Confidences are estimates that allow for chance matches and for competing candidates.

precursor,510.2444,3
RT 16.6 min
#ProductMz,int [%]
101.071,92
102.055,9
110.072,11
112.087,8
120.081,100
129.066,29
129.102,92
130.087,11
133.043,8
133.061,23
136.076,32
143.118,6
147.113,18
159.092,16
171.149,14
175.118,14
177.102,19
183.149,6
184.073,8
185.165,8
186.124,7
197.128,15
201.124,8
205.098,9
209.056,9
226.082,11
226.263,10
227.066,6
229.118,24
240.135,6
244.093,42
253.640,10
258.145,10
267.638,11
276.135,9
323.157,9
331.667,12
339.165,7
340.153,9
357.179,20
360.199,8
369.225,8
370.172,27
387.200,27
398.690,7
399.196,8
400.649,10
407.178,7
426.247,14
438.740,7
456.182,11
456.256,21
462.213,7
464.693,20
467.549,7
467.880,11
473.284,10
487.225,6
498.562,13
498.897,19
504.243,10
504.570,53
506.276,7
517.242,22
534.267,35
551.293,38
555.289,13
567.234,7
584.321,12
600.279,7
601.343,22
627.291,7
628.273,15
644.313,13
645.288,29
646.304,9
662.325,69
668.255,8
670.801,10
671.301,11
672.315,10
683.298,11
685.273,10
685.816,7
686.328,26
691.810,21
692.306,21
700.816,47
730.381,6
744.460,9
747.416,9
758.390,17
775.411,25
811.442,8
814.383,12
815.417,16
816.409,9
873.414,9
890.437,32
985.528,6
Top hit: KGSNFQLDQLQGR plus a calcium ion in place of two protons (+37.947 Da), site not determined
Confidence: 90%
Observed mass: 1527.711 Da
Peaks accounted for:
120.081: F immonium
101.071: Q immonium
662.325: b6+
504.570: parent-NH3+++
700.816: y12++
534.267: b5+
387.200: b4+
370.172: b4-NH3+
775.411: b7+
601.343: y5+
517.242: b5-NH3+
692.306: y12-NH3++
691.810: y12-H2O++
456.256: y4-NH3+
464.693: b8++
758.390: b7-NH3+
175.118: y1+
644.313: b6-H2O+
584.321: y5-NH3+
331.667: b6++
467.880: y12+++ iso1
267.638: b5++
456.182: b8-NH3++
473.284: y4+
504.243: parent-H2O+++
747.416: a7+
323.157: b6-NH3++
112.087: R-NH3 immonium
360.199: y3+
506.276: a5+
467.549: y12+++
186.124: b2+

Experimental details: Proteolysis was carried out with trypsin. The mass spectrometer was Orbitrap Exploris 480.